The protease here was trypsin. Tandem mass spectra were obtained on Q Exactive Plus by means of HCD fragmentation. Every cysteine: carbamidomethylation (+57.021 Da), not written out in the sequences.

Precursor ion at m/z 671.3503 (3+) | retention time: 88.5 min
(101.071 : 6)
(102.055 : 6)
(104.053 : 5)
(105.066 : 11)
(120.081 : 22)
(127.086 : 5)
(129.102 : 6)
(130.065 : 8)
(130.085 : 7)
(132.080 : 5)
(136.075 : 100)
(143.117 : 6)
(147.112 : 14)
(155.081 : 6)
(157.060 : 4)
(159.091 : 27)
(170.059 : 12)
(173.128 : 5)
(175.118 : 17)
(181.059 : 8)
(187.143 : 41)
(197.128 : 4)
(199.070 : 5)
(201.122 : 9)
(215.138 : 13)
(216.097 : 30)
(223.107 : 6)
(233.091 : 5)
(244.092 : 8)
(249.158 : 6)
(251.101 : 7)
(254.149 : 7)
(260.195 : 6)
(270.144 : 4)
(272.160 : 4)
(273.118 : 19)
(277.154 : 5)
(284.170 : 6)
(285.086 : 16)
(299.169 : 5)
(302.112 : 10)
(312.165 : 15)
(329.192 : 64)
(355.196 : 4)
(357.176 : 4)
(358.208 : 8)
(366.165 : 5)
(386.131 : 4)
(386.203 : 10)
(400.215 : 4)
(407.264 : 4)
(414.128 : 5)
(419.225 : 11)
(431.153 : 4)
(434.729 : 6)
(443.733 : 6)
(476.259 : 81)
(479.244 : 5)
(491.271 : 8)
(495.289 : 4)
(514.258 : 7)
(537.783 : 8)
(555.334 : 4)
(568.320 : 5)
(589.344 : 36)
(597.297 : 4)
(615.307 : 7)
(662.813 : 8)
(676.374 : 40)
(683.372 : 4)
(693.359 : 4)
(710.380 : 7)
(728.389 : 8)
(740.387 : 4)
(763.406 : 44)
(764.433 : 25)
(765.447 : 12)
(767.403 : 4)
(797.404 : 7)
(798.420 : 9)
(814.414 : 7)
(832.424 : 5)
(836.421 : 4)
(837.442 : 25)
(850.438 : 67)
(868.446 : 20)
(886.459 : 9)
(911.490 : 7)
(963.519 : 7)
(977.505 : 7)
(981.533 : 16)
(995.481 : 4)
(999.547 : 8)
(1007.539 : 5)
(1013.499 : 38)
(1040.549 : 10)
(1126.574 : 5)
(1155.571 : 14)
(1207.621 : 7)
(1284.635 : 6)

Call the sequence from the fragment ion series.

The precursor is at m/z 671.3503, its charge is 3+, and its neutral mass is 2011.029 Da.

y series read C-terminus first; origin at water plus a proton (19.018):
y1 175.118: +156.100 = R
y3 329.192: +154.074 = a gap (could be G + P, in either order)
y4 476.259: +147.067 = F
y5 589.344: +113.085 = L/I
y6 676.374: +87.030 = S
y7 763.406: +87.032 = S
y8 850.438: +87.032 = S
y9 1013.499: +163.061 = Y
y10 1126.574: +113.075 = L/I
What remains between the final y ion and the whole peptide (MH+)? 885.46 = a gap (residues unknown)

The b ladder begins at 1.007 (a proton) and is read from the N-terminus:
b2 216.097: +215.090 = a gap (could be N + T, or Q + S, in either order)
b3 273.118: +57.021 = G
b4 386.203: +113.085 = L/I
b5 514.258: +128.055 = Q
b6 615.307: +101.049 = T
b7 728.389: +113.082 = L/I
b9 886.459: +158.070 = a gap (could be A + S, or G + T, in either order)
b10 999.547: +113.088 = L/I

Reading, N- to C-terminus: <215.090>GLQTL<158.070>LYSSSLF<154.074>R (unresolved stretches are given as masses). L stands for leucine or isoleucine, which have the same mass.

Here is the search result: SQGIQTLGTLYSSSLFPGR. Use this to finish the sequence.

- SQ: calculated 215.091, observed 215.090
- GT: calculated 158.069, observed 158.070
- PG: calculated 154.074, observed 154.074
Calculated mass 2011.037 Da; observed 2011.029 Da.

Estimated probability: 0.99
Assignments: 101.071 is imm Q, 120.081 is imm F, 127.086 is PG-CO internal, 136.075 is imm Y, 155.081 is PG internal, 173.128 is SL-CO internal, 175.118 is y1, 187.143 is TL-CO internal, 197.128 is TL-H2O internal, 199.070 is b2-NH3, 201.122 is SL internal, 215.138 is TL internal, 216.097 is b2, 223.107 is YS-CO internal, 233.091 is YS-H2O internal, 249.158 is LY-CO internal, 251.101 is YS internal, 254.149 is TLG-H2O internal, 272.160 is TLG internal, 273.118 is b3, 277.154 is LY internal, 299.169 is QGI internal, 312.165 is y3-NH3, 329.192 is y3, 358.208 is a4, 386.203 is b4, 400.215 is GIQT internal, 476.259 is y4, 514.258 is b5, 589.344 is y5, 597.297 is b6-H2O, 615.307 is b6, 676.374 is y6, 710.380 is b7-H2O, 728.389 is b7, 763.406 is y7, 767.403 is b8-H2O, 832.424 is y8-H2O, 850.438 is y8, 868.446 is b9-H2O, 886.459 is b9, 981.533 is b10-H2O, 995.481 is y9-H2O, 999.547 is b10, 1013.499 is y9, 1126.574 is y10